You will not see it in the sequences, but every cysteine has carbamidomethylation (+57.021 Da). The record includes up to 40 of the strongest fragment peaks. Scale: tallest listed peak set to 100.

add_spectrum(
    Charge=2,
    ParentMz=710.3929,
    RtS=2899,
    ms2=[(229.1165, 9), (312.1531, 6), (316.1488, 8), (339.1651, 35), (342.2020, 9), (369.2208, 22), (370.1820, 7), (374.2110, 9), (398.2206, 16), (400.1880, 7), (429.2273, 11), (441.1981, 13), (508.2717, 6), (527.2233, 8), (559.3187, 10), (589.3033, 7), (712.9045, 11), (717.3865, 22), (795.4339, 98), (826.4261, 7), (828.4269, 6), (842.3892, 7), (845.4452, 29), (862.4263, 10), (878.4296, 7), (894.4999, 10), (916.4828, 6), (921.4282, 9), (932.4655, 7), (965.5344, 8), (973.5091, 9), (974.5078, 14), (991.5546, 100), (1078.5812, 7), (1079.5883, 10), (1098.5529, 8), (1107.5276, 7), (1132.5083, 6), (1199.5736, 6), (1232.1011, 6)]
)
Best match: LDLSPVPDTIPPR (99%)
Modifications: none | Formula: C64H106N16O20 | Mass error: -4.0 ppm | Matched intensity: 51% | Cleavages seen: 6 of 12 | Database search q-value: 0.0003 | Order not fixed by the main ion series: L1-D2, P7-I10, P11-R13
Annotation: 229.1165 [b2]; 312.1531 [int VPD]; 316.1488 [int DLS]; 342.2020 [b3]; 369.2208 [y3]; 398.2206 [y7++]; 429.2273 [b4]; 508.2717 [b5-H2O]; 795.4339 [y7]; 894.4999 [y8]; 991.5546 [y9]; 1078.5812 [y10]

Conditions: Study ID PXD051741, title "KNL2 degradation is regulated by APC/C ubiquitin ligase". Biological source: Arabidopsis thaliana. The sample: extract: IgG bead affinity purification, in-gel tryptic digest. Digestion: trypsin. The instrument was maXis.